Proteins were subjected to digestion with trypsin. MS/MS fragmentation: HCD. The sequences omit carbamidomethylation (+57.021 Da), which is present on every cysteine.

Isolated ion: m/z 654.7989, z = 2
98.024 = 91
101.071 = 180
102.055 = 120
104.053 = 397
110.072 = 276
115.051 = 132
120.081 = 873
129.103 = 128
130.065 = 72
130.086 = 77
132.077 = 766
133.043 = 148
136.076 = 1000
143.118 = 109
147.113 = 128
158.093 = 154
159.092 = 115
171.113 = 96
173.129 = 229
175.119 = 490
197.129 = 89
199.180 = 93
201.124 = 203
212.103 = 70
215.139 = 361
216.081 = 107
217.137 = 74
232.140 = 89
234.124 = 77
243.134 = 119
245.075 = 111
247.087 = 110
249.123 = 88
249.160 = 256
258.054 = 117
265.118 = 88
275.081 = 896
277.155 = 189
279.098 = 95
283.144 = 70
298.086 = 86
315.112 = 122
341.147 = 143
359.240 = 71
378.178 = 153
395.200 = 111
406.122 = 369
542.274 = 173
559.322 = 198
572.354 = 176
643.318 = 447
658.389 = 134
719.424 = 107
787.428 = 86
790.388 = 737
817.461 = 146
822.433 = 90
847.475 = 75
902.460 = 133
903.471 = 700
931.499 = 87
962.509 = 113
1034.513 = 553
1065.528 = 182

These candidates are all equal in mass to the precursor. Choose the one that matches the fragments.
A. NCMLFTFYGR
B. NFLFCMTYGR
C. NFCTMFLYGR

NCMLFTFYGR (A). Ion types: b and y; matched: 10 for A, 3 for B and 3 for C.

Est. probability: 0.99
Explained peaks: y1 175.119, y2 232.140, y3 395.200, y4 542.274, y5 643.318, y6 790.388, y7 903.471, y8 1034.513, b2 275.081, b3 406.122, y1-NH3 158.093, y3-NH3 378.178, b2-NH3 258.054, a2 247.087, internal FT 249.123, imm(M) 104.053, imm(F) 120.081, imm(C(cam)) 133.043, imm(Y) 136.076
Apparently also in the isolation window: ELYDEVAEALR, 2+, precursor 654.33. Ions: b2 243.134, y3 359.240, y5 559.322, y6 658.389, y7 787.428, y8 902.460, y9 1065.528